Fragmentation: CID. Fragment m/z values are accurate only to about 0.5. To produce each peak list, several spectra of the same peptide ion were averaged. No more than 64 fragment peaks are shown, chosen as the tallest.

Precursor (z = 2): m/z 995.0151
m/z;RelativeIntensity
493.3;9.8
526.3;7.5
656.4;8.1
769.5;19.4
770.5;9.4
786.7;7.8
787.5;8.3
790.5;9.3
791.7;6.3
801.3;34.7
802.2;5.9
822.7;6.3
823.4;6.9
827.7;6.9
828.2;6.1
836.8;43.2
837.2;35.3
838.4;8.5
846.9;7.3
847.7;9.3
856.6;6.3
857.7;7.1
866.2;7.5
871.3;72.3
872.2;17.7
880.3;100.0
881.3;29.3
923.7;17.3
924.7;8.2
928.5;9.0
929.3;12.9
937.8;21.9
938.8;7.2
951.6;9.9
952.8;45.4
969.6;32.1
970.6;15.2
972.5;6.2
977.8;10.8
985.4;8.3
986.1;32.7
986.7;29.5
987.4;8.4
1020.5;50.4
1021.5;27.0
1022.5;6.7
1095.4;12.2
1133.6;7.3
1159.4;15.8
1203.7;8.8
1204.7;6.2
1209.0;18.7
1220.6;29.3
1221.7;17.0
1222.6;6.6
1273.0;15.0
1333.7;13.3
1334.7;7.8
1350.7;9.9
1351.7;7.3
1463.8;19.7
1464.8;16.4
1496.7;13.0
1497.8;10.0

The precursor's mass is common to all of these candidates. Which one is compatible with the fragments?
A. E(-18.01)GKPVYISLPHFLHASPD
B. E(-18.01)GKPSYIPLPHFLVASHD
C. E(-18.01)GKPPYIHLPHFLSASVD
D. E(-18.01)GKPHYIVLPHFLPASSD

Answer: A
For the b and y ions, the match counts are 21 for A, 3 for B, 4 for C and 3 for D.

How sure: 99%
Fragment annotation:
880.3  b16++
1020.5  y9
836.8  b15++
986.1  precursor-H2O++
969.6  b9
1220.6  y11
1021.5  y9 13C
1463.8  b13
769.5  b7
1221.7  y11 13C
1464.8  b13 13C
970.6  b9 13C
1333.7  y12
1496.7  y13
1497.8  y13 13C
951.6  b9-H2O
1350.7  b12
493.3  b5
770.5  b7 13C
928.5  b17++
1203.7  b11
656.4  b6
1334.7  y12 13C
526.3  y5
1133.6  y10
846.9  y15++
1351.7  b12 13C
856.6  b8
1204.7  b11 13C